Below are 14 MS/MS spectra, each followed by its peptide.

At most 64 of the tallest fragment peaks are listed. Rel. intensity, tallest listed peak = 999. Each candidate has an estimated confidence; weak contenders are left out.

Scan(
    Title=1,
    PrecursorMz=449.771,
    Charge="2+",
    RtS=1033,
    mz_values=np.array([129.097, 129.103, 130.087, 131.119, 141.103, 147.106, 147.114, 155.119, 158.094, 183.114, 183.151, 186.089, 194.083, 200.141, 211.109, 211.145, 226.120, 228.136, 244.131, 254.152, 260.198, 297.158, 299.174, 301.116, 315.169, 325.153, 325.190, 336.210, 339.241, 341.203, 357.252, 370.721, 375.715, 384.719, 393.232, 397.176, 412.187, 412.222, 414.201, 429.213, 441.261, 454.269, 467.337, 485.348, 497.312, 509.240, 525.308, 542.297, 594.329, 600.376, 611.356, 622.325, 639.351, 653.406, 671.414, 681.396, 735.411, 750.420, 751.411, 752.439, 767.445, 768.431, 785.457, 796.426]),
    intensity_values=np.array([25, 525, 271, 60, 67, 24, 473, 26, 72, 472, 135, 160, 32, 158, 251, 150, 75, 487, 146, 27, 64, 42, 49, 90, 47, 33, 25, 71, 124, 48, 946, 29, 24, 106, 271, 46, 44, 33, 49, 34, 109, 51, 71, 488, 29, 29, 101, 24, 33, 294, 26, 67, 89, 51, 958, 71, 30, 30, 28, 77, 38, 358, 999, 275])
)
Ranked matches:
  LNADKPIK, probability 0.99
Fragment annotation: 147.114 -> y1 +K, 260.198 -> y2 +I, 357.252 -> y3 +P, 485.348 -> y4 +K, 600.376 -> y5 +D, 671.414 -> y6 +A, 336.210 -> y6^2, 785.457 -> y7 +N, 393.232 -> y7^2, 228.136 -> b2 +LN, 299.174 -> b3 +A, 414.201 -> b4 +D, 542.297 -> b5 +K, 639.351 -> b6 +P, 752.439 -> b7 +I, 129.103 -> y1-H2O, 130.087 -> y1-NH3, 339.241 -> y3-H2O, 467.337 -> y4-H2O, 653.406 -> y6-H2O, 767.445 -> y7-H2O, 768.431 -> y7-NH3, 384.719 -> y7-NH3^2, 211.109 -> b2-NH3, 397.176 -> b4-NH3, 622.325 -> b6-NH3, 735.411 -> b7-NH3, 200.141 -> a2, 611.356 -> a6, 441.261 -> precursor-NH3^2, 158.094 -> internal NA-CO, 183.151 -> internal PI-CO, 186.089 -> internal NA, 211.145 -> internal PI, 244.131 -> internal DK, 301.116 -> internal NAD, 315.169 -> internal ADK, 412.222 -> internal ADKP, 429.213 -> internal NADK, 454.269 -> internal DKPI

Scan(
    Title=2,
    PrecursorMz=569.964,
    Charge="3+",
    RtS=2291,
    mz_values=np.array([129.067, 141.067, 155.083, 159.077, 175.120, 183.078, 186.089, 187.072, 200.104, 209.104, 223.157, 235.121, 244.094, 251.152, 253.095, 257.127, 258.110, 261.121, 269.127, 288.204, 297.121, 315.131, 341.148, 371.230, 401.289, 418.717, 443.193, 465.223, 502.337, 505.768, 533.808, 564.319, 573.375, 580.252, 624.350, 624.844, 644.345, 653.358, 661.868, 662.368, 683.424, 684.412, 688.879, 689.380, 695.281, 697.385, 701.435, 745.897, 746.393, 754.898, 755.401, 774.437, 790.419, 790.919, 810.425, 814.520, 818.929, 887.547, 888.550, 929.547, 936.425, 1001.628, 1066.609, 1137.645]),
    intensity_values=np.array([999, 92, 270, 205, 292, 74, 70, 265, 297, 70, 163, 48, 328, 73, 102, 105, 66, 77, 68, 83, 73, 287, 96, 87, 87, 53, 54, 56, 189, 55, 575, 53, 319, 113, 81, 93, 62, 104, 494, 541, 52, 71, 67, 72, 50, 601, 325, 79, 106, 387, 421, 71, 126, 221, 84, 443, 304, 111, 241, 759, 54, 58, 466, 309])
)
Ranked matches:
  AGADAGQAHDLQATLLR, probability 0.99
Fragment annotation: 175.120 -> y1 +R, 288.204 -> y2 +L, 401.289 -> y3 +L, 502.337 -> y4 +T, 573.375 -> y5 +A, 701.435 -> y6 +Q, 814.520 -> y7 +L, 929.547 -> y8 +D, 1066.609 -> y9 +H, 533.808 -> y9^2, 1137.645 -> y10 +A, 661.868 -> y12^2 +GQ, 697.385 -> y13^2 +A, 754.898 -> y14^2 +D, 790.419 -> y15^2 +A, 818.929 -> y16^2 +G, 129.067 -> b2 +AG, 200.104 -> b3 +A, 315.131 -> b4 +D, 443.193 -> b6 +AG, 683.424 -> y6-H2O, 684.412 -> y6-NH3, 624.350 -> y11-H2O^2, 624.844 -> y11-NH3^2, 653.358 -> y12-NH3^2, 688.879 -> y13-NH3^2, 745.897 -> y14-H2O^2, 746.393 -> y14-NH3^2, 297.121 -> b4-H2O, 159.077 -> internal AD-CO, 186.089 -> internal GQ, 187.072 -> internal AD, 209.104 -> internal AH, 244.094 -> internal GAD, 253.095 -> internal HD, 257.127 -> internal AGQ, 258.110 -> internal ADA, 662.368 -> y12^2 isotope, 689.380 -> y13-NH3^2 isotope, 755.401 -> y14^2 isotope, 790.919 -> y15^2 isotope

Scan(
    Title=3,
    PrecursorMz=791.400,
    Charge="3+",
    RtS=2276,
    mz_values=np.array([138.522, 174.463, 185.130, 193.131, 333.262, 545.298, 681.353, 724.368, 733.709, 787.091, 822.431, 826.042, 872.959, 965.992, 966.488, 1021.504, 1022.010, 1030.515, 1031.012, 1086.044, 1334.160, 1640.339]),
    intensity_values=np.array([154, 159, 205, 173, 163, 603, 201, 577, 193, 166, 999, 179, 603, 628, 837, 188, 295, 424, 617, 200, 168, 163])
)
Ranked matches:
  LAQEGETPVSVGDGRPEQFVTR, probability 0.90
Fragment annotation: 545.298 -> y9^2, 724.368 -> y13^2, 822.431 -> y15^2 +PV, 872.959 -> y16^2 +T, 965.992 -> y18^2 +GE, 1030.515 -> y19^2 +E, 185.130 -> b2 +LA, 1021.504 -> y19-H2O^2, 1022.010 -> y19-NH3^2, 966.488 -> y18^2 isotope, 1031.012 -> y19^2 isotope

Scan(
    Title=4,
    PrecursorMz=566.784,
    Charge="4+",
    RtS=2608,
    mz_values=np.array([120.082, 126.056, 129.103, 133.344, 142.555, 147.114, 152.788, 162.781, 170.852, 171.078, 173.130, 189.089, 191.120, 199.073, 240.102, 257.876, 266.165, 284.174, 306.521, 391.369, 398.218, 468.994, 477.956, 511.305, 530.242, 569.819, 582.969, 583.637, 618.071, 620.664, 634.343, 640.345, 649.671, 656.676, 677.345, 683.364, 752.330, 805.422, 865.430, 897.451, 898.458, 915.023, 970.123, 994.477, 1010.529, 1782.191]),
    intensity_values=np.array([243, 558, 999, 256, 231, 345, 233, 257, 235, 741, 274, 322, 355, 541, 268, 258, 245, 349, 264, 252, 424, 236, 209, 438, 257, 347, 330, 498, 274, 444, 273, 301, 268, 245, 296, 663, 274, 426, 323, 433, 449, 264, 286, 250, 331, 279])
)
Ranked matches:
  ESTSLHDLNEKLEQELNHK, probability 0.99
Fragment annotation: 147.114 -> y1 +K, 284.174 -> y2 +H, 398.218 -> y3 +N, 511.305 -> y4 +L, 640.345 -> y5 +E, 897.451 -> y7 +EQ, 1010.529 -> y8 +L, 569.819 -> y9^2 +K, 634.343 -> y10^2 +E, 805.422 -> y13^2 +DLN, 582.969 -> y14^3 +H, 620.664 -> y15^3 +L, 649.671 -> y16^3 +S, 683.364 -> y17^3 +T, 129.103 -> y1-H2O, 266.165 -> y2-H2O, 865.430 -> y14-NH3^2, 199.073 -> b2-H2O, 752.330 -> b7-H2O, 189.089 -> a2, 898.458 -> y7 isotope

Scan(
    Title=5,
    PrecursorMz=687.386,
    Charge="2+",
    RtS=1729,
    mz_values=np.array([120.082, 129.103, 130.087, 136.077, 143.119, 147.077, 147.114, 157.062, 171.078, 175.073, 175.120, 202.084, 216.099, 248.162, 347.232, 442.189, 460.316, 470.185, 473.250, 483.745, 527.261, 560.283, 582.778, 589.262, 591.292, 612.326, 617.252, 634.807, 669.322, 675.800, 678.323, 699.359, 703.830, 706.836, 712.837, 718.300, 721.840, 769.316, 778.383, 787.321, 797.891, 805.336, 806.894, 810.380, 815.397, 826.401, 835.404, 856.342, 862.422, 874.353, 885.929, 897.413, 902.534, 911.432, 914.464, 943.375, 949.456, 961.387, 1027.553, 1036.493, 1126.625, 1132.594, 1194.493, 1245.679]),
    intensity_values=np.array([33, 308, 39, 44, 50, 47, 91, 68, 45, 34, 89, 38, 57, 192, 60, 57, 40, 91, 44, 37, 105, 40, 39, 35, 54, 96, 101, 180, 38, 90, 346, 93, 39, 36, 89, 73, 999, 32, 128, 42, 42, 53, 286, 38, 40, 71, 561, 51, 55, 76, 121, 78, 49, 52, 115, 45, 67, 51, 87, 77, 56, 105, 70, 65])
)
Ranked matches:
  KLDDANGTVLVTK, probability 0.90
Fragment annotation: 147.114 -> y1 +K, 248.162 -> y2 +T, 347.232 -> y3 +V, 460.316 -> y4 +L, 902.534 -> y9, 1132.594 -> y11 +DD, 1245.679 -> y12 +L, 815.397 -> b8, 914.464 -> b9 +V, 1027.553 -> b10 +L, 1126.625 -> b11 +V, 129.103 -> y1-H2O, 130.087 -> y1-NH3

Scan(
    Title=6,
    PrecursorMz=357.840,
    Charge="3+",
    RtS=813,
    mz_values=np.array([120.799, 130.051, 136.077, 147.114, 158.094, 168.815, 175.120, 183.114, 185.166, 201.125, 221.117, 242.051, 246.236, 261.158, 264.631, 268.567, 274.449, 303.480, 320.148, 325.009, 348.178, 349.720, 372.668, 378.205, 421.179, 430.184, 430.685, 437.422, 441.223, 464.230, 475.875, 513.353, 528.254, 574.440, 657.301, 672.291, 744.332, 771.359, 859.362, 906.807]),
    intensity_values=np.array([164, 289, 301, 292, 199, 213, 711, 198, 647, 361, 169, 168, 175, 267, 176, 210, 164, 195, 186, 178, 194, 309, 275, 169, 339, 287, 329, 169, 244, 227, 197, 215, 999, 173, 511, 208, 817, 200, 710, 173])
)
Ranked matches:
  VLDSESHER, probability 0.99
Fragment annotation: 175.120 -> y1 +R, 441.223 -> y3 +HE, 221.117 -> y3^2, 528.254 -> y4 +S, 264.631 -> y4^2, 657.301 -> y5 +E, 744.332 -> y6 +S, 372.668 -> y6^2, 859.362 -> y7 +D, 430.184 -> y7^2, 158.094 -> y1-NH3, 320.148 -> y5-H2O^2, 421.179 -> y7-H2O^2, 185.166 -> a2

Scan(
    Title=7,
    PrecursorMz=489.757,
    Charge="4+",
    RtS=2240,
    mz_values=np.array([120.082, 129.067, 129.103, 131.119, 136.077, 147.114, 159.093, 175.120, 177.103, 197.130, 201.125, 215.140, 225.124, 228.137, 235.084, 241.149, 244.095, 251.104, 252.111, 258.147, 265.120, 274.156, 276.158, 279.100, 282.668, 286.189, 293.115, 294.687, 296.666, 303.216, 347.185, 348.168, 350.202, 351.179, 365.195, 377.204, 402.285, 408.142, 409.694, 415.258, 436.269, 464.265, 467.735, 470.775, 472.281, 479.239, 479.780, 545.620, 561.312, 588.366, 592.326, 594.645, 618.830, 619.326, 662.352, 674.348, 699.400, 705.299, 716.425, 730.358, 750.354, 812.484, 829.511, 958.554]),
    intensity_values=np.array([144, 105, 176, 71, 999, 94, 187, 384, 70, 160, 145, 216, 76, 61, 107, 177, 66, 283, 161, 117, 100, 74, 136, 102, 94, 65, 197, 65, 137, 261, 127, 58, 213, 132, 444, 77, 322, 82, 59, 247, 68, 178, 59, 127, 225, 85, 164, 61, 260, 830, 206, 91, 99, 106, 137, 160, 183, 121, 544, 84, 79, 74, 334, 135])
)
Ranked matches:
  LNHVQQDYELQWVKR, probability 0.99
Fragment annotation: 175.120 -> y1 +R, 303.216 -> y2 +K, 402.285 -> y3 +V, 588.366 -> y4 +W, 294.687 -> y4^2, 716.425 -> y5 +Q, 829.511 -> y6 +L, 415.258 -> y6^2, 958.554 -> y7 +E, 479.780 -> y7^2, 561.312 -> y8^2 +Y, 618.830 -> y9^2 +D, 228.137 -> b2 +LN, 365.195 -> b3 +H, 464.265 -> b4 +V, 592.326 -> b5 +Q, 296.666 -> b5^2, 594.645 -> b14^3, 286.189 -> y2-NH3, 699.400 -> y5-NH3, 350.202 -> y5-NH3^2, 812.484 -> y6-NH3, 470.775 -> y7-H2O^2, 674.348 -> y10-NH3^2, 347.185 -> b3-H2O, 348.168 -> b3-NH3, 409.694 -> b7-NH3^2, 436.269 -> a4, 244.095 -> internal QD, 251.104 -> internal DY-CO, 252.111 -> internal NH, 265.120 -> internal YE-CO, 279.100 -> internal DY, 293.115 -> internal YE, 351.179 -> internal NHV, 408.142 -> internal DYE, 479.239 -> internal NHVQ, 136.077 -> Imm-Y, 159.093 -> Imm-W

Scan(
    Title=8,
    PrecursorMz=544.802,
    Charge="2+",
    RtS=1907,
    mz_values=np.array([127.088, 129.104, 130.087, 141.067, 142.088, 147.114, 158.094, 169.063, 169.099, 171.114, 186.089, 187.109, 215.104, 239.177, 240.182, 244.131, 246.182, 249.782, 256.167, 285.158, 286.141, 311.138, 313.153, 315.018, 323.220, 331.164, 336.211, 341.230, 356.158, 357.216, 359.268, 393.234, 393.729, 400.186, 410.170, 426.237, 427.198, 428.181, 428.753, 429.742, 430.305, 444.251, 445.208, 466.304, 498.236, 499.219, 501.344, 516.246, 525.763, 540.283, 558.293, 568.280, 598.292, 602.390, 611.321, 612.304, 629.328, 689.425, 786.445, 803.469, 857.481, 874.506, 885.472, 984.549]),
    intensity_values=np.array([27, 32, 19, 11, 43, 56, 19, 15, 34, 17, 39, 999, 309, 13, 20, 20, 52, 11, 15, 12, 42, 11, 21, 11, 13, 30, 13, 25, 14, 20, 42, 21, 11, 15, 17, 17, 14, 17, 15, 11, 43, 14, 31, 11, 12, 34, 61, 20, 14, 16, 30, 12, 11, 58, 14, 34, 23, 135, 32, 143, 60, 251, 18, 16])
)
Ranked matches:
  DVANSTAALVK, probability 0.99
Fragment annotation: 147.114 -> y1 +K, 246.182 -> y2 +V, 359.268 -> y3 +L, 430.305 -> y4 +A, 501.344 -> y5 +A, 602.390 -> y6 +T, 689.425 -> y7 +S, 803.469 -> y8 +N, 874.506 -> y9 +A, 215.104 -> b2 +DV, 286.141 -> b3 +A, 400.186 -> b4 +N, 129.104 -> y1-H2O, 130.087 -> y1-NH3, 336.211 -> y7-H2O^2, 786.445 -> y8-NH3, 393.234 -> y8-H2O^2, 393.729 -> y8-NH3^2, 857.481 -> y9-NH3, 428.753 -> y9-H2O^2, 187.109 -> a2, 158.094 -> internal AN-CO, 171.114 -> internal VA, 186.089 -> internal AN, 244.131 -> internal TAA, 256.167 -> internal AAL, 285.158 -> internal VAN, 331.164 -> internal STAA, 357.216 -> internal TAAL

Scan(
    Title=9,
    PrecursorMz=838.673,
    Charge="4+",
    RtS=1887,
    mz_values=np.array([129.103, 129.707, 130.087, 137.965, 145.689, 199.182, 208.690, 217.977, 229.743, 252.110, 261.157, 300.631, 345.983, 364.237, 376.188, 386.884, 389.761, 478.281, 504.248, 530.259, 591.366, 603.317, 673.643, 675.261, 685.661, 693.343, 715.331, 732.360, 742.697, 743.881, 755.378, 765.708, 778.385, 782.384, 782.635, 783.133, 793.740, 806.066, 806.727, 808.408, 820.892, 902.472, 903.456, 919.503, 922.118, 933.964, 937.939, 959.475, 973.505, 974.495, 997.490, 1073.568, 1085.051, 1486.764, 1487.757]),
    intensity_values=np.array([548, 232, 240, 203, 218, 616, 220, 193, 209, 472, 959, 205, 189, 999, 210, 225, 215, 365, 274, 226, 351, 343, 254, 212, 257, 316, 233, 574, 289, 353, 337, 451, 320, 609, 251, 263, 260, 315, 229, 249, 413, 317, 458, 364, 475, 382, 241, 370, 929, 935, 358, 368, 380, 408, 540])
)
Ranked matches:
  LIHNLVNDQHTNSDHKPTNTVAAVEVENNK, probability 0.90
Fragment annotation: 261.157 -> y2 +NK, 504.248 -> y4 +EN, 603.317 -> y5 +V, 732.360 -> y6 +E, 902.472 -> y8 +AV, 973.505 -> y9 +A, 364.237 -> b3 +LIH, 478.281 -> b4 +N, 591.366 -> b5 +L, 919.503 -> b8 +VND, 1486.764 -> b13, 743.881 -> b13^2, 933.964 -> b16^2 +DHK, 793.740 -> b21^3, 129.103 -> y1-H2O, 130.087 -> y1-NH3, 715.331 -> y6-NH3, 199.182 -> a2, 1487.757 -> b13 isotope

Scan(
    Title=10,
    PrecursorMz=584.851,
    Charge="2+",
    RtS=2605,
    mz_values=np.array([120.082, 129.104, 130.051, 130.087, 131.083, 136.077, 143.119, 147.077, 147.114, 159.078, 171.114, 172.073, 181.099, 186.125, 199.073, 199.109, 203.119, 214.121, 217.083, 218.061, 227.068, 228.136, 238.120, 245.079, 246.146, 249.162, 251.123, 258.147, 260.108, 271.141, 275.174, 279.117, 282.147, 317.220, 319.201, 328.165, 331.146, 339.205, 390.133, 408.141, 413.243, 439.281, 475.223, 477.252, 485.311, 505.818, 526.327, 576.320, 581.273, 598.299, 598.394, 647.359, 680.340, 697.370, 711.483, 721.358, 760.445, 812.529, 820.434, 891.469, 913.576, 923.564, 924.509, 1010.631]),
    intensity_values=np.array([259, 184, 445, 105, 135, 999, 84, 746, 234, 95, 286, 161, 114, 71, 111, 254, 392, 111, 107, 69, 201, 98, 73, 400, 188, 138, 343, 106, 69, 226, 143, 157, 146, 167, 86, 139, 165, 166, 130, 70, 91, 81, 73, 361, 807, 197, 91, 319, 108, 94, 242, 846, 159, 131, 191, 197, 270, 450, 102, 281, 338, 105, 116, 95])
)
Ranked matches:
  GTPTTLLPLQK, probability 0.99
Fragment annotation: 147.114 -> y1 +K, 275.174 -> y2 +Q, 485.311 -> y4 +PL, 598.394 -> y5 +L, 711.483 -> y6 +L, 812.529 -> y7 +T, 913.576 -> y8 +T, 1010.631 -> y9 +P, 505.818 -> y9^2, 159.078 -> b2 +GT, 129.104 -> y1-H2O, 130.087 -> y1-NH3, 258.147 -> y2-NH3, 238.120 -> b3-H2O, 131.083 -> a2, 228.136 -> a3, 339.205 -> internal PLQ, 413.243 -> internal PTTL, 526.327 -> internal PTTLL

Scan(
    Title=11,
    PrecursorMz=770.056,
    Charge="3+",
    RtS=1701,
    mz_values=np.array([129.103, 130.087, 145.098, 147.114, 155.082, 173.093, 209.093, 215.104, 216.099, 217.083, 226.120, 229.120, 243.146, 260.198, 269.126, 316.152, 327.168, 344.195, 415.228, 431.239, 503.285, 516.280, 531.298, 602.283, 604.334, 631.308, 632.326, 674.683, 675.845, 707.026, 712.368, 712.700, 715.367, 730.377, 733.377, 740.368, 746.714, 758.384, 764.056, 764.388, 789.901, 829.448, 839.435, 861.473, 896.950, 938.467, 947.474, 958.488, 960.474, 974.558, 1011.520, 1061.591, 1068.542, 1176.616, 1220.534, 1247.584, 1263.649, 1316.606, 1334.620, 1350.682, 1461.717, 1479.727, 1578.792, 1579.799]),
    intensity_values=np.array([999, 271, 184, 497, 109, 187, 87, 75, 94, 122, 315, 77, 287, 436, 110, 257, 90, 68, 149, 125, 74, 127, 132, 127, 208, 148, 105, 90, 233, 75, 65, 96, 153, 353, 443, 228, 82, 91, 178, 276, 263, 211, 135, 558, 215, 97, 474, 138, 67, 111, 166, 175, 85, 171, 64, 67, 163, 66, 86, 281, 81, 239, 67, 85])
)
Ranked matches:
  ATNKTDVVESSDSIKETNELK, probability 0.99
Fragment annotation: 147.114 -> y1 +K, 260.198 -> y2 +L, 503.285 -> y4 +NE, 604.334 -> y5 +T, 733.377 -> y6 +E, 861.473 -> y7 +K, 431.239 -> y7^2, 974.558 -> y8 +I, 1061.591 -> y9 +S, 531.298 -> y9^2, 1176.616 -> y10 +D, 1263.649 -> y11 +S, 632.326 -> y11^2, 1350.682 -> y12 +S, 675.845 -> y12^2, 1479.727 -> y13 +E, 740.368 -> y13^2, 1578.792 -> y14 +V, 789.901 -> y14^2, 839.435 -> y15^2 +V, 896.950 -> y16^2 +D, 947.474 -> y17^2 +T, 1011.520 -> y18^2 +K, 674.683 -> y18^3, 1068.542 -> y19^2 +N, 712.700 -> y19^3, 173.093 -> b2 +AT, 415.228 -> b4 +NK, 516.280 -> b5 +T, 631.308 -> b6 +D, 730.377 -> b7 +V, 829.448 -> b8 +V, 958.488 -> b9 +E, 1247.584 -> b12 +SSD, 1334.620 -> b13 +S, 960.474 -> b18^2, 129.103 -> y1-H2O, 130.087 -> y1-NH3, 715.367 -> y6-H2O, 1461.717 -> y13-H2O, 938.467 -> y17-H2O^2, 155.082 -> b2-H2O, 269.126 -> b3-H2O, 712.368 -> b7-H2O, 1316.606 -> b13-H2O, 145.098 -> a2, 764.056 -> precursor-H2O^3, 764.388 -> precursor-NH3^3, 215.104 -> internal DV, 216.099 -> internal TN, 217.083 -> internal TD, 229.120 -> internal VE, 243.146 -> internal NK, 316.152 -> internal TDV, 344.195 -> internal TNK, 1579.799 -> y14 isotope

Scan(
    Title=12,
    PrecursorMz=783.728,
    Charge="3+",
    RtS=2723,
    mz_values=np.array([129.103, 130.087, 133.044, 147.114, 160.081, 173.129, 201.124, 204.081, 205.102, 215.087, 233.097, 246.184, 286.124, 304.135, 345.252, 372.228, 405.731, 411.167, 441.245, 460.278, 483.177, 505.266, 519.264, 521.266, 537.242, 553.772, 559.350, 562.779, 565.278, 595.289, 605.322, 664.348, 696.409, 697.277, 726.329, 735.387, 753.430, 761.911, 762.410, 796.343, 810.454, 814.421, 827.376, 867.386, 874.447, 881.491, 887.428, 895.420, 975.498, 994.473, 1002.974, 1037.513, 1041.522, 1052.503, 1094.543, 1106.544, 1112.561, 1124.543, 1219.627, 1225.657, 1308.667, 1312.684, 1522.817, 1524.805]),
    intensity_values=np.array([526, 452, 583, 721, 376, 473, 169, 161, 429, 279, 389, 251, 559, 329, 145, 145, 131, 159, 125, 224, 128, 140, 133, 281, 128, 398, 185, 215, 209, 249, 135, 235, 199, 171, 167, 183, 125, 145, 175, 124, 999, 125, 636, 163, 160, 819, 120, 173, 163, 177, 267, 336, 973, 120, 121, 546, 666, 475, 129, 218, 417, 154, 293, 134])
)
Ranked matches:
  MTALGDHTPLSLAC(+57.02)AGGHVDVVK, probability 0.99
Fragment annotation: 147.114 -> y1 +K, 246.184 -> y2 +V, 345.252 -> y3 +V, 173.129 -> y3^2, 460.278 -> y4 +D, 559.350 -> y5 +V, 696.409 -> y6 +H, 753.430 -> y7 +G, 810.454 -> y8 +G, 405.731 -> y8^2, 881.491 -> y9 +A, 441.245 -> y9^2, 1041.522 -> y10 +C(+57.02), 521.266 -> y10^2, 1112.561 -> y11 +A, 1225.657 -> y12 +L, 1312.684 -> y13 +S, 1522.817 -> y15 +PL, 761.911 -> y15^2, 233.097 -> b2 +MT, 304.135 -> b3 +A, 726.329 -> b7, 827.376 -> b8 +T, 1037.513 -> b10 +PL, 519.264 -> b10^2, 1124.543 -> b11 +S, 562.779 -> b11^2, 1308.667 -> b13 +LA, 1002.974 -> b20^2, 1052.503 -> b21^2 +V, 129.103 -> y1-H2O, 130.087 -> y1-NH3, 1094.543 -> y11-H2O, 215.087 -> b2-H2O, 286.124 -> b3-H2O, 1106.544 -> b11-H2O, 553.772 -> b11-H2O^2, 1219.627 -> b12-H2O, 205.102 -> a2, 201.124 -> internal LS, 411.167 -> internal GDHT, 133.044 -> Imm-C(cam), 762.410 -> y15^2 isotope

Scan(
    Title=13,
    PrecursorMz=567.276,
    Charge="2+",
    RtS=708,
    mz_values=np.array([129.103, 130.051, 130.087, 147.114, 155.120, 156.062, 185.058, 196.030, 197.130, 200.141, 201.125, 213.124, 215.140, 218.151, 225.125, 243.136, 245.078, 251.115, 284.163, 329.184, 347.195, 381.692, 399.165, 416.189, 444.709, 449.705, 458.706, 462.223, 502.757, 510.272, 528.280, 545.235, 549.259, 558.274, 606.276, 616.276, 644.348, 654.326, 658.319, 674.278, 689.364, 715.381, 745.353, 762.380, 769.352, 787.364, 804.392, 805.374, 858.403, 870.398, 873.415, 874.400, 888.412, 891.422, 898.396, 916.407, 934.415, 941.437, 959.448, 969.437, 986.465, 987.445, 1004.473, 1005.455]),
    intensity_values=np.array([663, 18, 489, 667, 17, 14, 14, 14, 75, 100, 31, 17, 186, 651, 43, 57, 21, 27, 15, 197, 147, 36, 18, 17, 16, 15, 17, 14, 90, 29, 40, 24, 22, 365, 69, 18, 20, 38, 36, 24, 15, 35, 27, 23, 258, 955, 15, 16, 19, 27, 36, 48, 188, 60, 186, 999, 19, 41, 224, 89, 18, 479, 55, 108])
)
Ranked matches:
  ELERGSDEAK, probability 0.99
Fragment annotation: 147.114 -> y1 +K, 218.151 -> y2 +A, 347.195 -> y3 +E, 462.223 -> y4 +D, 549.259 -> y5 +S, 606.276 -> y6 +G, 762.380 -> y7 +R, 381.692 -> y7^2, 891.422 -> y8 +E, 502.757 -> y9^2 +L, 243.136 -> b2 +EL, 528.280 -> b4 +ER, 787.364 -> b7 +GSD, 916.407 -> b8 +E, 458.706 -> b8^2, 987.445 -> b9 +A, 129.103 -> y1-H2O, 130.087 -> y1-NH3, 200.141 -> y2-H2O, 201.125 -> y2-NH3, 329.184 -> y3-H2O, 745.353 -> y7-NH3, 873.415 -> y8-H2O, 874.400 -> y8-NH3, 225.125 -> b2-H2O, 510.272 -> b4-H2O, 654.326 -> b6-H2O, 769.352 -> b7-H2O, 898.396 -> b8-H2O, 449.705 -> b8-H2O^2, 969.437 -> b9-H2O, 215.140 -> a2, 888.412 -> a8, 959.448 -> a9, 558.274 -> precursor-H2O^2, 245.078 -> internal DE, 416.189 -> internal RGSD

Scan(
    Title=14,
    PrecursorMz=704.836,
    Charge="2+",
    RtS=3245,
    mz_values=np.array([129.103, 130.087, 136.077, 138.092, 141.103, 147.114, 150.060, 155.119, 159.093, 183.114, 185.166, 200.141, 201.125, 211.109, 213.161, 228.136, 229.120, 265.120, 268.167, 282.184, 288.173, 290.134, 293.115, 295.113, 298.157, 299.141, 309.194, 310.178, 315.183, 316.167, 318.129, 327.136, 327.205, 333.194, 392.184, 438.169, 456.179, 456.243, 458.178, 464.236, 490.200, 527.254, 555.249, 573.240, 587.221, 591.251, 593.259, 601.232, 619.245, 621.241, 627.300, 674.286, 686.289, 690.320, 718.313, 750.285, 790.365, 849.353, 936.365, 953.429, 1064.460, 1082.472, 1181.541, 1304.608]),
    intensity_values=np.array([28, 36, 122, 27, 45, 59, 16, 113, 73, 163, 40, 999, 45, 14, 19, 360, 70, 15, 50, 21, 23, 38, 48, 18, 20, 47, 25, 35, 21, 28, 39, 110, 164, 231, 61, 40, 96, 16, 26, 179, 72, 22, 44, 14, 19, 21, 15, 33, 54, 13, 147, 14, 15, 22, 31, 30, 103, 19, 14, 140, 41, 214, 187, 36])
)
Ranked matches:
  NLVEYYYMWK, probability 0.99
Fragment annotation: 147.114 -> y1 +K, 333.194 -> y2 +W, 464.236 -> y3 +M, 627.300 -> y4 +Y, 790.365 -> y5 +Y, 953.429 -> y6 +Y, 1082.472 -> y7 +E, 1181.541 -> y8 +V, 228.136 -> b2 +NL, 327.205 -> b3 +V, 456.243 -> b4 +E, 129.103 -> y1-H2O, 130.087 -> y1-NH3, 315.183 -> y2-H2O, 316.167 -> y2-NH3, 1064.460 -> y7-H2O, 211.109 -> b2-NH3, 309.194 -> b3-H2O, 310.178 -> b3-NH3, 200.141 -> a2, 185.166 -> internal LV-CO, 201.125 -> internal VE-CO, 213.161 -> internal LV, 229.120 -> internal VE, 265.120 -> internal EY-CO, 290.134 -> internal MW-CO, 293.115 -> internal EY, 295.113 -> internal YM, 299.141 -> internal YY-CO, 318.129 -> internal MW, 327.136 -> internal YY, 392.184 -> internal VEY, 438.169 -> internal EYY-H2O, 456.179 -> internal EYY, 458.178 -> internal YYM, 490.200 -> internal YYY, 555.249 -> internal VEYY, 619.245 -> internal EYYY, 621.241 -> internal YYYM, 136.077 -> Imm-Y, 159.093 -> Imm-W

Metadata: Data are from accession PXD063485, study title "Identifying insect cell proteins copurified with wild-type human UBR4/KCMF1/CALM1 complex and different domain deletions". The sample derives from Trichoplusia ni. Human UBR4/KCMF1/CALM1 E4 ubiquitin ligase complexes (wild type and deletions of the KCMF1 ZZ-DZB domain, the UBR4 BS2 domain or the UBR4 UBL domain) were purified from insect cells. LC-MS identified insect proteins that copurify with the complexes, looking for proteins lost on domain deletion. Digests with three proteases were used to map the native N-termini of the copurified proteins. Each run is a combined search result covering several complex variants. Sample conditions: strain: High Five cells; material: purified recombinant human UBR4/KCMF1/CALM1 complex with copurified insect proteins; extract: HisTrap affinity and size-exclusion purification. The digestion used trypsin. Fragmentation: HCD; instrument: Orbitrap Exploris 480.